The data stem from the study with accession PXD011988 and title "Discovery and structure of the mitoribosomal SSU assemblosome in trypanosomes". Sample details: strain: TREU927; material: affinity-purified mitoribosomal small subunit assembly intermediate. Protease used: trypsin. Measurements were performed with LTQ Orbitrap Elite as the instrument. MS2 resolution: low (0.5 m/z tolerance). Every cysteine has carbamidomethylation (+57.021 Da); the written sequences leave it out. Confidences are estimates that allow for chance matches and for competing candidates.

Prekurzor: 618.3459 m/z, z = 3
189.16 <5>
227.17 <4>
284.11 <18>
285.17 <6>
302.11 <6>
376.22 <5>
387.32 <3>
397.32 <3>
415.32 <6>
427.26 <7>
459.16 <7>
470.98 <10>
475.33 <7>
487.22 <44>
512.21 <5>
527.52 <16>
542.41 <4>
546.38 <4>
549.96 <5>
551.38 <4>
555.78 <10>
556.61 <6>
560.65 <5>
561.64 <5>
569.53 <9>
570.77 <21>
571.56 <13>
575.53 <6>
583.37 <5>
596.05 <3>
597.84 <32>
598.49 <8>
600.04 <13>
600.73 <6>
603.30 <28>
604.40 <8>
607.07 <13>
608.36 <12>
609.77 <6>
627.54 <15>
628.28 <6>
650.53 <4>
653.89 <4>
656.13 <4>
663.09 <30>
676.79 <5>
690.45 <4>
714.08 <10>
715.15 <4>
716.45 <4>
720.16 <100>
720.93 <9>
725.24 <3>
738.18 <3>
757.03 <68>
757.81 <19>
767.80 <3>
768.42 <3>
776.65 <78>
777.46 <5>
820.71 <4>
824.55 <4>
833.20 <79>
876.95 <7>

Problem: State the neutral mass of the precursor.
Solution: (m/z − 1.00728) × 3 = 1852.016 Da.

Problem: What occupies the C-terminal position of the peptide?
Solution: Arginine (R)

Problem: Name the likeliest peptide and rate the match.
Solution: TSLLNALSLSHIGAVSNR 0.99

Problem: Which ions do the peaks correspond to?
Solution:
b2: 189.16
b3-18: 284.11
y3: 376.22
b4: 415.32
y9^2: 470.98
y4: 475.33
y10^2: 527.52
y5: 546.38
y16^3: 555.78
b11^2: 569.53
y11^2: 570.77
y6: 603.30
y6 iso1: 604.40
y12^2: 627.54
y13^2: 663.09
y7: 716.45
y14^2: 720.16
y15^2: 776.65
y16^2: 833.20

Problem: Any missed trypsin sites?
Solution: No.

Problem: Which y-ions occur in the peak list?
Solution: y3, y4, y5, y6, y7, y9, y10, y11, y12, y13, y14, y15 and y16.

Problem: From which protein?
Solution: G domain-containing protein (Tb11.03.0660, Q387K3), residues 106 to 123.

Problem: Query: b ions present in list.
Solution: b2, b4 and b11.